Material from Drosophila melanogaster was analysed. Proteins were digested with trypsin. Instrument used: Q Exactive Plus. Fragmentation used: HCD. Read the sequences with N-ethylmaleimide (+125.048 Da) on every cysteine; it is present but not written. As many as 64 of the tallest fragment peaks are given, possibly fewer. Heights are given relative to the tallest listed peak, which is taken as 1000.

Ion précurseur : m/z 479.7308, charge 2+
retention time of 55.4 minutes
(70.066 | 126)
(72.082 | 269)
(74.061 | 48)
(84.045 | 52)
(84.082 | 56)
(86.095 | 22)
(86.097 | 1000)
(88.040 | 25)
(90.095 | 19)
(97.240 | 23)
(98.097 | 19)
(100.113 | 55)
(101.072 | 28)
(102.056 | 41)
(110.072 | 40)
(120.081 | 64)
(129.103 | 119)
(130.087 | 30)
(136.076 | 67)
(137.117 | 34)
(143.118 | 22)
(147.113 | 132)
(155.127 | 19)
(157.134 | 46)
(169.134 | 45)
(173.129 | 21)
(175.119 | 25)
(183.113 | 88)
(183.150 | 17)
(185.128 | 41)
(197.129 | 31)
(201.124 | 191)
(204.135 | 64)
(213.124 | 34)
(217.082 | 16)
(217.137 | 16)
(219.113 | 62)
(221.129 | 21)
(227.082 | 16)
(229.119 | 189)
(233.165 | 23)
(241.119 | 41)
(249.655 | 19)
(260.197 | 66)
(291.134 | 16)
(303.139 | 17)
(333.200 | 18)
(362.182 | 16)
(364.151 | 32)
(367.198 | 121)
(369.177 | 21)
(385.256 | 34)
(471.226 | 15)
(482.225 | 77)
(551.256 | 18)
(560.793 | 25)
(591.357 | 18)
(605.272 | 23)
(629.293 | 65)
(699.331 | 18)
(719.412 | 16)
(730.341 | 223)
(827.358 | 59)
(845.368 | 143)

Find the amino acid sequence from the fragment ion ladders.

The precursor ion at m/z 479.7308 carries charge 2+, so its neutral mass is 957.447 Da.

y series from the C-terminal end, starting value H2O + H+ (19.018):
y1 147.113: +128.095 = K
y2 204.135: +57.022 = G
y3 367.198: +163.063 = Y
y4 482.225: +115.027 = D
y5 629.293: +147.068 = F
y6 730.341: +101.048 = T
y7 845.368: +115.027 = D
From the end of the y ladder to the whole peptide (MH+): 113.09 = L/I

The peptide assignment is LDTFDYGK, for which the calculated mass is 957.444 Da. Caveat: nothing in these steps tells L from I.

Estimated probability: 99%
Assigned peaks: 74.06 -> imm. T, 84.08 -> imm. K-17, 86.10 -> imm. L/I, 88.04 -> imm. D, 120.08 -> imm. F, 129.10 -> y1-18, 130.09 -> y1-17, 136.08 -> imm. Y, 147.11 -> y1, 201.12 -> a2, 204.14 -> y2, 217.08 -> internal-DT, 229.12 -> b2, 364.15 -> internal-DTF, 367.20 -> y3, 482.23 -> y4, 629.29 -> y5, 730.34 -> y6, 827.36 -> y7-18, 845.37 -> y7